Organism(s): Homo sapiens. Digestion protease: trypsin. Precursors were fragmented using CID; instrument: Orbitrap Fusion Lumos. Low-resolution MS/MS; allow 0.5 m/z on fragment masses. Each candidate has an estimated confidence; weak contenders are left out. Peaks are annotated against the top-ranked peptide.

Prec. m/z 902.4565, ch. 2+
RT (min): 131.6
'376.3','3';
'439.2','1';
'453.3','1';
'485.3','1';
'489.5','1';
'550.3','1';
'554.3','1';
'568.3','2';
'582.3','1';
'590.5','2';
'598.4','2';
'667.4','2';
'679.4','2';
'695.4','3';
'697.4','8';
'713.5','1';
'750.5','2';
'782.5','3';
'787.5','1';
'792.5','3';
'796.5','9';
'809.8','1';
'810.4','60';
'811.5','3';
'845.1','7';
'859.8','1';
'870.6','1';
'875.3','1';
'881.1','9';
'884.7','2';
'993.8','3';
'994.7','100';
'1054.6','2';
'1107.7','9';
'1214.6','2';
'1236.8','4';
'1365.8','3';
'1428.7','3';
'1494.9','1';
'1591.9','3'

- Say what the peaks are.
  376.3 (y1), 489.5 (y2), 590.5 (y3), 750.5 (y4), 994.7 (y6), 1107.7 (y7), 1236.8 (y8), 1365.8 (y9), 1591.9 (y11), 796.5 (y11^2+), 845.1 (y12^2+), 568.3 (b5), 697.4 (b6), 810.4 (b7), 1054.6 (b9), 1214.6 (b10), 1428.7 (b12), 550.3 (b5-H2O), 679.4 (b6-H2O), 792.5 (b7-H2O), 782.5 (a7), 811.5 (b7 13C)

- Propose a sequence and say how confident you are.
  DPPEEEIPFC[+57.0215]TLK[+229.1629]
Confidence: firm, 99%